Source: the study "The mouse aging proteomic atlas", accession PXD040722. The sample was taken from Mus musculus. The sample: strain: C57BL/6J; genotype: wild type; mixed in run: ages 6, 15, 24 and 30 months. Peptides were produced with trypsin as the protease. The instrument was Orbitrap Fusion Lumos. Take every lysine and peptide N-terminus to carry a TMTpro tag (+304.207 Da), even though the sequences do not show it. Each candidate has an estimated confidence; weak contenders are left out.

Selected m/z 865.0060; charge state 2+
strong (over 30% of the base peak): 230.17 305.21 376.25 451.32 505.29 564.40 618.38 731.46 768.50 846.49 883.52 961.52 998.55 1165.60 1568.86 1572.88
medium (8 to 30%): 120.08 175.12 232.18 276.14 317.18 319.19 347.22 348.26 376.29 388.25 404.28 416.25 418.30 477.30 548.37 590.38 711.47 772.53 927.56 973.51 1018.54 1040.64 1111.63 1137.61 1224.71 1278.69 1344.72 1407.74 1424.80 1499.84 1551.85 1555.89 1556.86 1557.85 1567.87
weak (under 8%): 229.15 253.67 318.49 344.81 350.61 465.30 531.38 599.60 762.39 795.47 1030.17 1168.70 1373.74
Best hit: AELLDDGFLK (confidence 0.99)
Modified residues: only the fixed ones
Chemical formula: C67[13C]14H131N13[15N]4O23
Theoretical neutral mass: 1727.9955 Da
Matched intensity: 62%
Organism: Mus musculus
Observed mass: 1727.997 Da
Residues the ladder does not order: none
Interpreted peaks: 451.32 y1; 564.40 y2; 711.47 y3; 768.50 y4; 883.52 y5; 998.55 y6; 1111.63 y7; 1224.71 y8; 376.25 b1; 505.29 b2; 618.38 b3; 731.46 b4; 846.49 b5; 961.52 b6; 1018.54 b7; 1165.60 b8; 1278.69 b9; 348.26 a1; 477.30 a2; 590.38 a3; 1137.61 a8; 120.08 immonium F; 305.21 cleaved tag